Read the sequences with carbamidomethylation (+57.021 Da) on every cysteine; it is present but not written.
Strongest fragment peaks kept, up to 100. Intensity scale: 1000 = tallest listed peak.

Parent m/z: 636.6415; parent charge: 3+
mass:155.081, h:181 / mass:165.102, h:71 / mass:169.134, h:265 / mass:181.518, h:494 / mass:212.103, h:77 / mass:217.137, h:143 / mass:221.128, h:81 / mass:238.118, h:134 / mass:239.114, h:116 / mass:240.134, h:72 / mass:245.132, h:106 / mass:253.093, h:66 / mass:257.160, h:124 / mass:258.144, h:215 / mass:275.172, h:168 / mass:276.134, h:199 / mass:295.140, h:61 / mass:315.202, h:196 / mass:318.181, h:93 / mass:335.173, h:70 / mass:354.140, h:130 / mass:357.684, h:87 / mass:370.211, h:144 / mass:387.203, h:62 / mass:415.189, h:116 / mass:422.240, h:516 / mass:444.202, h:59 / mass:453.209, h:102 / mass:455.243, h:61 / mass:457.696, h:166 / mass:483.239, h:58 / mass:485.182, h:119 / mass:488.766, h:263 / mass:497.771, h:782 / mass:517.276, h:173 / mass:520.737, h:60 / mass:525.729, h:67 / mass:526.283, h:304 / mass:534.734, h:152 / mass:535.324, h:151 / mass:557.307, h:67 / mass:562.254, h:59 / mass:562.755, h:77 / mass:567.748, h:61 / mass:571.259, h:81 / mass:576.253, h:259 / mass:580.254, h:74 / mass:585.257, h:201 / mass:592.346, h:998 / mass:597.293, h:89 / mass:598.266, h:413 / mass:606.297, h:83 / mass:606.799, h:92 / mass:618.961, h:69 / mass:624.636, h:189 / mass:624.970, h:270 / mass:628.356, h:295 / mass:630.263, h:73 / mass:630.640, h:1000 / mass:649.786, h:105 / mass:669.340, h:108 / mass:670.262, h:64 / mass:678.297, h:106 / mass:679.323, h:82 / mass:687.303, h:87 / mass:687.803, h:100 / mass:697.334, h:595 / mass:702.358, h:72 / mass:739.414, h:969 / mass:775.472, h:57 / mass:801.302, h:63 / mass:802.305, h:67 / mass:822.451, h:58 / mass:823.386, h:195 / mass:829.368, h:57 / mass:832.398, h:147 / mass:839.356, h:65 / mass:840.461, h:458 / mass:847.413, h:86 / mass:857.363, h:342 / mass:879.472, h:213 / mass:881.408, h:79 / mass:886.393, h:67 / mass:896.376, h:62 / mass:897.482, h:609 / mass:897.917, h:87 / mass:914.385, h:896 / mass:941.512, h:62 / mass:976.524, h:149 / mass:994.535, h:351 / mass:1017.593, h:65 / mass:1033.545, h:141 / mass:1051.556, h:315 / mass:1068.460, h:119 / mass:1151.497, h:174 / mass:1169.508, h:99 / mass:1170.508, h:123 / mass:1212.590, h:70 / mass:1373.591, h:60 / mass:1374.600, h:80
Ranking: {"LMTHDVCGPGTFGIFQK": 0.99}
Modifications: only the fixed ones
Share of listed intensity explained: 80%
Species: Chlamydomonas reinhardtii
Order taken from the database: T3-H4
Fragment assignments:
GP internal: 155.081
GPG internal: 212.103
a2: 217.137
TH internal: 239.114
b2: 245.132
HD internal: 253.093
y2-H2O: 257.160
y2-NH3: 258.144
y2: 275.172
FQ internal: 276.134
a3: 318.181
THD internal: 354.140
y6++: 370.211
y3: 422.240
THDV internal: 453.209
a4: 455.243
b8++: 457.696
b4: 483.239
MTHD internal: 485.182
y9-H2O++: 488.766
y9++: 497.771
y10-H2O++: 517.276
b10-H2O++: 525.729
y10++: 526.283
b10++: 534.734
y4: 535.324
b11-H2O++: 576.253
b5-H2O: 580.254
b11++: 585.257
y5: 592.346
y11-H2O++: 597.293
b5: 598.266
y11++: 606.297
y11++ isotope: 606.799
precursor-H2O+++: 630.640
b12-H2O++: 649.786
a6: 669.340
b13-H2O++: 678.297
b6-H2O: 679.323
b13++: 687.303
b13++ isotope: 687.803
b6: 697.334
y6: 739.414
y7-H2O: 822.451
y15-H2O++: 823.386
a7: 829.368
y15++: 832.398
b7-H2O: 839.356
y7: 840.461
b7: 857.363
y8-H2O: 879.472
b16++: 881.408
a8: 886.393
b8-H2O: 896.376
y8: 897.482
y16++: 897.917
b8: 914.385
y9-H2O: 976.524
y9: 994.535
y10-H2O: 1033.545
y10: 1051.556
b10: 1068.460
b11-H2O: 1151.497
b11: 1169.508
b11 isotope: 1170.508
b13: 1373.591
b13 isotope: 1374.600

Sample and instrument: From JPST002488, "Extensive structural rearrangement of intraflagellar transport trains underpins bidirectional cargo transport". Material from Chlamydomonas reinhardtii was analysed. Cleaved with trypsin. The measurements were made on Orbitrap Eclipse.